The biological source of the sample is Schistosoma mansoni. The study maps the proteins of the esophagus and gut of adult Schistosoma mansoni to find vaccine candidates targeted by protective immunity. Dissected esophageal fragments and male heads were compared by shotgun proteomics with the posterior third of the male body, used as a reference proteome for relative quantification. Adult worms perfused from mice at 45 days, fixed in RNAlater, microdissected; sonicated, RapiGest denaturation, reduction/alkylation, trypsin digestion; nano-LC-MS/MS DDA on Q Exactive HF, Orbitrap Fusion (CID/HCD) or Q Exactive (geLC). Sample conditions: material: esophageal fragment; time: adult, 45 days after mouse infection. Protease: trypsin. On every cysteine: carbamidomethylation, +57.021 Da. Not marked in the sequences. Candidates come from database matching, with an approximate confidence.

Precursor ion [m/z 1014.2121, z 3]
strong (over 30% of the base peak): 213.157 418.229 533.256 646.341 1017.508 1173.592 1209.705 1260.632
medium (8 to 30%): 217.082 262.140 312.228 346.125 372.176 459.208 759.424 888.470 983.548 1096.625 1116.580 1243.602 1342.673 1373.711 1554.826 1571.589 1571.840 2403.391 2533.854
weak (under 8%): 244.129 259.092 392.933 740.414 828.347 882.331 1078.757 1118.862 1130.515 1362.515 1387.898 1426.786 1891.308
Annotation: 262.140 (y2); 418.229 (y4); 533.256 (y5); 646.341 (y6); 759.424 (y7); 888.470 (y8); 1017.508 (y9); 1116.580 (y10); 1173.592 (y11); 1260.632 (y12); 1373.711 (y13); 213.157 (b2); 312.228 (b3); 740.414 (b7); 983.548 (b9); 1096.625 (b10); 1209.705 (b11); 1554.826 (b14); 244.129 (y2-18); 1243.602 (y12-17); 217.082 (internal SE); 259.092 (internal EE); 346.125 (internal SEE); 372.176 (internal EEL); 459.208 (internal LSEE)
Suggested sequence: IVVLDEADKLLSEELISGVEEILN(+0.98)GVDK, confident
PTMs: deamidation on N24
Chemical formula: C134H226N30O49
Monoisotopic mass: 3039.6115 Da
Precursor mass error: +1.0 ppm
Bond coverage: 18 of 27
Source protein: RNA helicase (A0A3Q0KVF3)
Organism: Schistosoma mansoni